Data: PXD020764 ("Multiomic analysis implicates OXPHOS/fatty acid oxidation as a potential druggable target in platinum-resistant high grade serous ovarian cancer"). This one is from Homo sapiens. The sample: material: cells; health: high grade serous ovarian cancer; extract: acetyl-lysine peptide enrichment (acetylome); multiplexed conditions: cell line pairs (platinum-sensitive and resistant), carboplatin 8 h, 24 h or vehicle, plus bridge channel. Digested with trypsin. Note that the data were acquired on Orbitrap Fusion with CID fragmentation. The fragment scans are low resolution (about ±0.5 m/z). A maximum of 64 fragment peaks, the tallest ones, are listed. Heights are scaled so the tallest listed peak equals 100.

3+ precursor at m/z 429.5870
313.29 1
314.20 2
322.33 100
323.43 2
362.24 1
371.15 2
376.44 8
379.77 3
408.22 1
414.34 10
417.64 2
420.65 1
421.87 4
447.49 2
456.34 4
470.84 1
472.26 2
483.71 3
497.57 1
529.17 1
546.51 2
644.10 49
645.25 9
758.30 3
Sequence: (+229.16)-NQGDPK(+42.01)K(+229.16) [99%]
Calculated mass: 1285.7396 Da
Precursor mass error: -0.3 ppm
Intensity explained: 83%
Bonds covered: 4 of 6
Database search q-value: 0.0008
From protein: Nucleolin (NCL, P19338)
Observed mass: 1285.739 Da
Order taken from the database: N1-G3
Fragment matches: y1 (376.44), y2 (546.51), y4 (758.30), y4++ (379.77), b4 (644.10), b6++ (456.34), y3++ or b4++ (322.33), b4 isotope (645.25)